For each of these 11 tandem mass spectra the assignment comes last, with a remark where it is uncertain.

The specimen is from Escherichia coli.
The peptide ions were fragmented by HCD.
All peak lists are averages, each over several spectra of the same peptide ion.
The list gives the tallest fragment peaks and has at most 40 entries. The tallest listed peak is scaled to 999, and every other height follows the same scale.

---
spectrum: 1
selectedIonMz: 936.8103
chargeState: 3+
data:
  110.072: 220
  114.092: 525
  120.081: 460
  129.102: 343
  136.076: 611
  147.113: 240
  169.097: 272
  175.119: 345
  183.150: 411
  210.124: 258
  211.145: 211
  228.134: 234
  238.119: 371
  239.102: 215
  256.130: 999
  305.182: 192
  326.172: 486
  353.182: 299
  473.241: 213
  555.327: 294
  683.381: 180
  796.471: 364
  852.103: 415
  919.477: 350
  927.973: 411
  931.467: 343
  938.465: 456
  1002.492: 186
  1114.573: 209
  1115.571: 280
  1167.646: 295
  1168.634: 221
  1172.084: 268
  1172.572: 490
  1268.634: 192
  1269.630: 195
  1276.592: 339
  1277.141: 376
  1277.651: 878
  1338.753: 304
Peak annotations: 147.11: y1, 305.18: y3, 555.33: y5, 683.38: y6, 796.47: y7, 1167.65: y11, 919.48: y18++, 1114.57: y21++, 1172.08: y22++, 1277.14: y24++, 256.13: b2, 353.18: b3, 129.10: y1-H2O, 1268.63: y24-NH3++, 238.12: b2-H2O, 239.10: b2-NH3, 114.09: a1, 228.13: a2, 183.15: int PI-CO, 211.15: int PI, 326.17: int PID, 473.24: int PIDF, 110.07: immonium H, 120.08: immonium F, 1168.63: y11 isotope, 1172.57: y22++ isotope, 1277.65: y24++ isotope
Rank 1: (+42.01)-VNPIDFENSEGNLGLSNAVLQHLASK
Confidence in the match: very likely, 90%

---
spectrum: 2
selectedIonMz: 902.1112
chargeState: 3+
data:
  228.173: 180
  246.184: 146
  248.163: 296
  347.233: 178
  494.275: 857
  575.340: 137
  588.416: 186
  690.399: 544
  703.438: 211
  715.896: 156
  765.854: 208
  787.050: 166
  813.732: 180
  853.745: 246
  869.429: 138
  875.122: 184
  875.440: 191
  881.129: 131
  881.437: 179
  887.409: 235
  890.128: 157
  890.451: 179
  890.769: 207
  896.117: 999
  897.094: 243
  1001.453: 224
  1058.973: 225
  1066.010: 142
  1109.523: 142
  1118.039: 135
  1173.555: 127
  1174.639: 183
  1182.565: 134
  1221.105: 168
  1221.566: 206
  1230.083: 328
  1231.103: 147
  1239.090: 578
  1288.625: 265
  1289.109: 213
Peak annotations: 248.16: y2, 347.23: y3, 588.42: y5, 703.44: y6, 1174.64: y11, 1118.04: y21++, 1182.57: y22++, 1239.09: y23++, 1288.63: y24++, 228.17: b2, 765.85: b14++, 887.41: b17++, 1001.45: b19++, 1058.97: b20++, 1066.01: y20-NH3++, 1109.52: y21-NH3++, 1173.56: y22-H2O++, 1230.08: y23-H2O++, 896.12: precursor-H2O+++, 1289.11: y24++ isotope
Rank 1: KVLESAIANAEHNDGADIDDLKVTK + a potassium ion in place of a proton (+37.956 Da) (site open)
Confidence in the match: very likely, 90%

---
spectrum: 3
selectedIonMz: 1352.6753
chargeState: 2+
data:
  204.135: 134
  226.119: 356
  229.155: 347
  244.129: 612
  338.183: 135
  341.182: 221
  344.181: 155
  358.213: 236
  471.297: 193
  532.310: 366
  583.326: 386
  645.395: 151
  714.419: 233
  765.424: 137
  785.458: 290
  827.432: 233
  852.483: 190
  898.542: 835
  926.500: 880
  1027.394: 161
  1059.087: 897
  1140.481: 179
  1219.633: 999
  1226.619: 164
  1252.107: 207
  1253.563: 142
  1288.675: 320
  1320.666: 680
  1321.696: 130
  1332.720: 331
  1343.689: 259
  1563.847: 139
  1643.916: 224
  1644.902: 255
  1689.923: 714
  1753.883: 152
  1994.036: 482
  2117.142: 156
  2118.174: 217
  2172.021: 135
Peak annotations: 204.14: y2, 532.31: y5, 645.40: y6, 338.18: b3, 898.54: y9-H2O
Rank 1: TVHCCELQDILQNQYSALITNIGK
Confidence in the match: toss-up, 60%

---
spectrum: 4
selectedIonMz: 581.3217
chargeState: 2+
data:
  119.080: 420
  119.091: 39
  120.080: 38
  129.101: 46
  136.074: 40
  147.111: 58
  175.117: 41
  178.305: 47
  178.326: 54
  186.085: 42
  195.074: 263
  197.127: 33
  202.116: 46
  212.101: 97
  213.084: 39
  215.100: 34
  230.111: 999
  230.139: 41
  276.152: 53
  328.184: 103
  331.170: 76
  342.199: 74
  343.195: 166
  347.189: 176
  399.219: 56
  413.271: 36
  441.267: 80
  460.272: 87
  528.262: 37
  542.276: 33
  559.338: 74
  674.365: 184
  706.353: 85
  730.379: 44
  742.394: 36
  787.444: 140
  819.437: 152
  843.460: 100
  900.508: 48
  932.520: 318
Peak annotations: 147.11: y1, 276.15: y2, 347.19: y3, 460.27: y4, 559.34: y5, 674.37: y6, 819.44: y7, 932.52: y8, 230.11: b2, 343.20: b3, 129.10: y1-H2O, 212.10: b2-H2O, 213.08: b2-NH3, 202.12: a2, 215.10: int DV, 328.18: int DVI, 399.22: int DVIA
Rank 1: TQLI(+31.99)DVIAEK
Confidence in the match: near certain, 99%

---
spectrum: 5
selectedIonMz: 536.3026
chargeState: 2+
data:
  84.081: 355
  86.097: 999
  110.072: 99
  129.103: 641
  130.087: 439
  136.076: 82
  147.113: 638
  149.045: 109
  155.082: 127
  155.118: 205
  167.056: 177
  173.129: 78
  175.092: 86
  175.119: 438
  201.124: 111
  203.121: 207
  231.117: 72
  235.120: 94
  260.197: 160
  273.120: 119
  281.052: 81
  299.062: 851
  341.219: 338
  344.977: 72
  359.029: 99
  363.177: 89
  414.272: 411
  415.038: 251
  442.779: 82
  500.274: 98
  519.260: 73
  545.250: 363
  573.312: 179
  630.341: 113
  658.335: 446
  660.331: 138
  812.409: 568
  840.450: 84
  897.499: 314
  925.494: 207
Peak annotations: 147.11: y1, 260.20: y2, 414.27: y4, 545.25: b5, 658.34: b6, 812.41: b8, 925.49: b9, 129.10: y1-H2O, 130.09: y1-NH3, 175.09: a2, 630.34: a6, 897.50: a9, 155.08: int PG, 84.08: immonium K-NH3, 86.10: immonium L/I
Rank 1: AMRGEIPGLK
Confidence in the match: very likely, 90%

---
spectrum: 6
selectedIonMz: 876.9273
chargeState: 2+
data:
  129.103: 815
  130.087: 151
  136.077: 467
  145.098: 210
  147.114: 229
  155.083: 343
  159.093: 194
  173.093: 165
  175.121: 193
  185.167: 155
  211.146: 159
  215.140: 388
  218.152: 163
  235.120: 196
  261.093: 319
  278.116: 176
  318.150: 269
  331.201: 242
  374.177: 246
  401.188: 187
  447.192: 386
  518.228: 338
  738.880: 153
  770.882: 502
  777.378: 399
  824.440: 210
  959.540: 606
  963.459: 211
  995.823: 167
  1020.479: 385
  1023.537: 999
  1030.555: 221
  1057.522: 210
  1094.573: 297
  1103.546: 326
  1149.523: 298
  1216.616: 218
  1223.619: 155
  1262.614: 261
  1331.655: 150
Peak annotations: 175.12: y1, 1103.55: y10, 1216.62: y11, 261.09: b2, 374.18: b3, 136.08: immonium Y
Rank 1: MELYLDTANVAEVER
Confidence in the match: very likely, 90%

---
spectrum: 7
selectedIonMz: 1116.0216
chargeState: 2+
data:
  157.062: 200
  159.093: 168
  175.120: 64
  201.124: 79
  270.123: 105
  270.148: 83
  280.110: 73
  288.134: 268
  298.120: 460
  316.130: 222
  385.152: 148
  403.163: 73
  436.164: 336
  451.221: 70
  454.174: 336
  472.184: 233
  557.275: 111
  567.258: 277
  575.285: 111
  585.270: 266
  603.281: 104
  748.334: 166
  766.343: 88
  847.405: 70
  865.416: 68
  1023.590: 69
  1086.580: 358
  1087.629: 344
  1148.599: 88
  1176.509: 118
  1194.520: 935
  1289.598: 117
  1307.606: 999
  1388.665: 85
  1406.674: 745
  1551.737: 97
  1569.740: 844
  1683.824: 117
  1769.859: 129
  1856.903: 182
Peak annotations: 316.13: b2, 403.16: b3, 603.28: b5, 766.34: b6, 865.42: b7, 567.26: y11-NH3++, 298.12: b2-H2O, 385.15: b3-H2O, 472.18: b4-H2O, 585.27: b5-H2O, 748.33: b6-H2O, 847.41: b7-H2O, 288.13: a2, 575.29: a5, 451.22: int SSLY, 159.09: immonium W
Rank 1: EWSSLYVICDDASAASLLC(+57.02)K
Confidence in the match: very likely, 90%

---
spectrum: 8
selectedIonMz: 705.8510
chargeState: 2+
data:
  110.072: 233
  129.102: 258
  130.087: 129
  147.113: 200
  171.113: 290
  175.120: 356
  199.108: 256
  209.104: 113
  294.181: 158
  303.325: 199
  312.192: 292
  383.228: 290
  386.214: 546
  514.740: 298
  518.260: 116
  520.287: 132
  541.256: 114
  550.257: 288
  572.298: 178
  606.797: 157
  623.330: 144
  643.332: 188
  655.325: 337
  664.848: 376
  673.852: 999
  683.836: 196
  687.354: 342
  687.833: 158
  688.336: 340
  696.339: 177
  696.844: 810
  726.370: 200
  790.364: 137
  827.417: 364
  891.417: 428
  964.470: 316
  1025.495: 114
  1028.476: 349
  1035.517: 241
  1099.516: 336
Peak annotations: 175.12: y1, 386.21: y3, 572.30: y4, 643.33: y5, 790.36: y6, 891.42: y7, 1028.48: y8, 514.74: y8++, 1099.52: y9, 550.26: y9++, 606.80: y10++, 655.33: y11++, 199.11: b2, 312.19: b3, 383.23: b4, 520.29: b5, 1025.50: b9, 726.37: y6-CH4SO, 827.42: y7-CH4SO, 964.47: y8-CH4SO, 1035.52: y9-CH4SO, 518.26: y9-CH4SO++, 541.26: y9-H2O++, 623.33: y11-CH4SO++, 294.18: b3-H2O, 171.11: a2, 673.85: precursor-CH4SO++, 696.84: precursor-H2O++, 209.10: int AH, 110.07: immonium H
Rank 1: TPIAHTM(+15.99)AWPNR
Confidence in the match: near certain, 99%

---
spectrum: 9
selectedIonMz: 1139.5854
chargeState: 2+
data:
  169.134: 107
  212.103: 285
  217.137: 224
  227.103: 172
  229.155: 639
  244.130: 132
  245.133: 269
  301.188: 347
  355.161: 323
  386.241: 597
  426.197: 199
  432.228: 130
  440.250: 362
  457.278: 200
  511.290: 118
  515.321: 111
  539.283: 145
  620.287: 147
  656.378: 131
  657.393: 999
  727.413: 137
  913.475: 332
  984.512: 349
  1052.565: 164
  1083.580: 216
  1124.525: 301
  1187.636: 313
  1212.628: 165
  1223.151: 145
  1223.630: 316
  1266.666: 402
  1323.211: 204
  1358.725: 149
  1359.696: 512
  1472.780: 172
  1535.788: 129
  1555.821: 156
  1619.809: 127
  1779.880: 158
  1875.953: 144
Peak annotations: 386.24: y4, 457.28: y5, 656.38: y8, 727.41: y9, 913.48: y11, 984.51: y12, 1083.58: y13, 1212.63: y14, 440.25: y5-NH3, 511.29: y6-NH3, 1358.73: b14-CH4SO
Rank 1: VSTGSLIM(+15.99)IF(+0.98)EVAGEAGAAAPAAK
Confidence in the match: very likely, 90%

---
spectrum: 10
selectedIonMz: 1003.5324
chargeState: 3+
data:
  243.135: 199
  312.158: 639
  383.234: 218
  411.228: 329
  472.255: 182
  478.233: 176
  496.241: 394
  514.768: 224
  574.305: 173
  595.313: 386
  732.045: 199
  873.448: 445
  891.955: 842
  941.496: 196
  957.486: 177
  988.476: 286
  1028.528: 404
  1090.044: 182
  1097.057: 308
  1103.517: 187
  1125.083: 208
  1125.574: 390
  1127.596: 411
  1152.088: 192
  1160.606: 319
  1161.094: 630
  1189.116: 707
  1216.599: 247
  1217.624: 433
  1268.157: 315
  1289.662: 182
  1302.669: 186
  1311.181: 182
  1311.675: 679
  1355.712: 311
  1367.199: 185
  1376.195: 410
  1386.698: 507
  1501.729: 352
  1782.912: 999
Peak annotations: 472.26: b5, 941.50: b10, 312.16: y5-H2O++, 1782.91: b18-H2O, 891.96: b18-H2O++
Rank 1: AALESTLAAITESLKEGDAVQLVGFGTFK(+42.01)
Confidence in the match: toss-up, 55%

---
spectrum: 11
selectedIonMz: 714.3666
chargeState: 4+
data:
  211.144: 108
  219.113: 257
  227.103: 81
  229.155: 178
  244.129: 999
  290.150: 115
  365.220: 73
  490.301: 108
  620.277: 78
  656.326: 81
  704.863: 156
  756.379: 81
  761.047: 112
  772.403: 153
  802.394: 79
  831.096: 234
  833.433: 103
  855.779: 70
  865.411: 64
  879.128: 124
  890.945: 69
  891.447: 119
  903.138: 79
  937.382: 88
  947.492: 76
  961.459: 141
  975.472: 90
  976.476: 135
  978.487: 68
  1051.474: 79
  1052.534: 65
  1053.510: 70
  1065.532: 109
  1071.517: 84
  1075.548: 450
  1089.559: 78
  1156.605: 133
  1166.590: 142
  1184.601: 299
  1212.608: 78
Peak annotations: 490.30: y4, 865.41: y7, 978.49: y8, 1075.55: y9, 1212.61: y10, 802.39: y13++, 855.78: y22+++, 903.14: y24+++, 219.11: b2, 290.15: b3, 961.46: y8-NH3
Rank 1: FAALIAHAQ(+0.98)EVVLYDHPLEMDLTTR
Confidence in the match: very likely, 90%